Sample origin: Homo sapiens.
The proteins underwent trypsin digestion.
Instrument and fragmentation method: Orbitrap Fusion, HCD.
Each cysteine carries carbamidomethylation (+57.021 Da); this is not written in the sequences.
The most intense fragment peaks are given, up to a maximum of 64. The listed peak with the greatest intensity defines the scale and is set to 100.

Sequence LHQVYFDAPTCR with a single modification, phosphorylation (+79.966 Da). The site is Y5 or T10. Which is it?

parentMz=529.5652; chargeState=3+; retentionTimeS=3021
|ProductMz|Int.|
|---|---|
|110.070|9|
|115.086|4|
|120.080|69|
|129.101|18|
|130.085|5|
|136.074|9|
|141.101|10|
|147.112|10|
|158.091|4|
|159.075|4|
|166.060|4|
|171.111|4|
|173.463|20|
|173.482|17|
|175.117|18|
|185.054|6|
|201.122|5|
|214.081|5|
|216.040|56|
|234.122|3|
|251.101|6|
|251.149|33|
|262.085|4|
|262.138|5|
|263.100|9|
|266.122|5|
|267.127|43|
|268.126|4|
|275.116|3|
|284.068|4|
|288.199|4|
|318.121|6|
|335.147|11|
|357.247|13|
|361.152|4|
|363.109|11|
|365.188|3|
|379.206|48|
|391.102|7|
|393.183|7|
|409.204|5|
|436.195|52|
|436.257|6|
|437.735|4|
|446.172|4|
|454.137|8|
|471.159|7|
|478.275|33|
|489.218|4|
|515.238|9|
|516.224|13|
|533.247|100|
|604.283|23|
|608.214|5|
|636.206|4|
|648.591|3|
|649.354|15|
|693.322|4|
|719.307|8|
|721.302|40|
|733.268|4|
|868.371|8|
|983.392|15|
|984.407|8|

There is a fit between y4^2 at 267.127, y3 at 436.195 and y4 at 533.247 and Y5, and none between y4^2 at 267.127, y3 at 436.195 and y4 at 533.247 and T10. The modification lies on Y5, hence LHQVY(ph)FDAPTCR.

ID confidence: 99%
Assignments: 533.247 -> y4 | 120.080 -> imm(F) | 216.040 -> imm(Y(ph)) | 436.195 -> y3 | 379.206 -> b3 | 267.127 -> y4^2 | 721.302 -> b5 | 478.275 -> b4 | 251.149 -> b2 | 604.283 -> y5 | 175.117 -> y1 | 983.392 -> b7 | 516.224 -> y4-NH3 | 335.147 -> y2 | 363.109 -> int. Y(ph)F-CO | 110.070 -> imm(H) | 263.100 -> int. FD | 515.238 -> y4-H2O | 136.074 -> imm(Y) | 868.371 -> b6 | 719.307 -> y6 | 471.159 -> int. QVY(ph) | 391.102 -> int. Y(ph)F | 318.121 -> y2-NH3 | 608.214 -> int. HQVY(ph) | 266.122 -> int. HQ | 361.152 -> b5^2 | 158.091 -> y1-NH3 | 262.085 -> int. TC | 365.188 -> int. HQV